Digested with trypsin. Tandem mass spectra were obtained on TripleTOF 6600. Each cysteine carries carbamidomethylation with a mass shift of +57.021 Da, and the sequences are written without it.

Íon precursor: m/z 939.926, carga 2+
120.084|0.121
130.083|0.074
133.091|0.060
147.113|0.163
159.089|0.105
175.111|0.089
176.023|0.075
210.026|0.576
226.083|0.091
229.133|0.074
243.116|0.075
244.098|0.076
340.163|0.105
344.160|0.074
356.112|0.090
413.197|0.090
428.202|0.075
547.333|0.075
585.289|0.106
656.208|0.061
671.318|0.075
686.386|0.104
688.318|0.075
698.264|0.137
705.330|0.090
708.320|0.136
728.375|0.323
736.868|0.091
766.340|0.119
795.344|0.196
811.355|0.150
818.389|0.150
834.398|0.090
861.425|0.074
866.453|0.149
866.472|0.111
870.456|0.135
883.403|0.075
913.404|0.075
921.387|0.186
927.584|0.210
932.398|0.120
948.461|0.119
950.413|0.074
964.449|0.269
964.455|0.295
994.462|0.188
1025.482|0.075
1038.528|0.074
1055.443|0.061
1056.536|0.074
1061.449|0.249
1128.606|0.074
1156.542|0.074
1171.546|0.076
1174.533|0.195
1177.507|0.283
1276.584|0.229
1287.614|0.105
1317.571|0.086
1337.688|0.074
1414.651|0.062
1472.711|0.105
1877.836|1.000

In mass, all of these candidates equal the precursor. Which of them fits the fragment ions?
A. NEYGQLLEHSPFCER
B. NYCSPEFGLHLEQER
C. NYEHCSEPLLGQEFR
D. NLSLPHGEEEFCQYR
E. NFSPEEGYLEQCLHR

Which one? A, NEYGQLLEHSPFCER. Matches (b and y ions) = 11 for A, 0 for B, 1 for C, 0 for D and 1 for E.

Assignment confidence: 99%
Annotation: 708.320 [y5], 795.344 [y6], 932.398 [y7], 1061.449 [y8], 1174.533 [y9], 1287.614 [y10], 1472.711 [y12], 244.098 [b2], 705.330 [b6], 818.389 [b7], 1171.546 [b10], 1156.542 [y9-H2O], 226.083 [b2-H2O], 120.084 [imm. F]